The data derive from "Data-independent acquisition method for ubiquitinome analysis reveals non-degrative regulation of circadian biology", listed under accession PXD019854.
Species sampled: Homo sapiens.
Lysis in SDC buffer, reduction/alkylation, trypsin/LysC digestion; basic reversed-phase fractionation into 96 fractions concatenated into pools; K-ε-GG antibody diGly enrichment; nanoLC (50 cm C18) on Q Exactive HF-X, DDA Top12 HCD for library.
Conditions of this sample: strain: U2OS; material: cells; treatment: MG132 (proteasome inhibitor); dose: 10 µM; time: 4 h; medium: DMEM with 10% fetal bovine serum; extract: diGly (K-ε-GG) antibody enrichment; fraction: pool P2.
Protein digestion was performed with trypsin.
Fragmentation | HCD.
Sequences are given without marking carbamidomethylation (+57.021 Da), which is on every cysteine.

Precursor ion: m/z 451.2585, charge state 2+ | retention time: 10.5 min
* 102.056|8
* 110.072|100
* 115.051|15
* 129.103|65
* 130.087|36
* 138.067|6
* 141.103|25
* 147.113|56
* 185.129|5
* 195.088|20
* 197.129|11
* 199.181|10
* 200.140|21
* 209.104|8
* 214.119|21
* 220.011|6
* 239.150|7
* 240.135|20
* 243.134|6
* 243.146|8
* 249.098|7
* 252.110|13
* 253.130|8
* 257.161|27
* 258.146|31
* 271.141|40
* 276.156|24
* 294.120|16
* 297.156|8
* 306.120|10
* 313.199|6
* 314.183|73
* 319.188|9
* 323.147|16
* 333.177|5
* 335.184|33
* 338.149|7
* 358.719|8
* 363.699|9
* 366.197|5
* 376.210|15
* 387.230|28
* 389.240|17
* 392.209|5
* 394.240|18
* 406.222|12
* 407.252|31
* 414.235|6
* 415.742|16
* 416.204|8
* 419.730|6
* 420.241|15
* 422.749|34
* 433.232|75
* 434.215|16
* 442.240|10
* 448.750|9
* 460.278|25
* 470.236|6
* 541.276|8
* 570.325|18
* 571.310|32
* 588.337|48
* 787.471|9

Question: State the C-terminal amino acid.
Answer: Lysine, symbol K.

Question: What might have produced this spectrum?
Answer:
1. QANKALEK 0.98

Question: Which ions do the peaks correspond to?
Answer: immonium E = 102.06 | y1-H2O = 129.10 | y1-NH3 = 130.09 | y1 = 147.11 | y2-H2O = 258.15 | y2 = 276.16 | y7 2+ = 387.23 | y3 = 389.24 | b4 = 442.24 | y4 = 460.28

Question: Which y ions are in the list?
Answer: y1, y2, y3, y4 and y7.

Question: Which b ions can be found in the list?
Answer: b4.

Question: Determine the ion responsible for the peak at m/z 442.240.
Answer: It is b4 at m/z 442.240: the first 4 residues (QANK), charge 1+.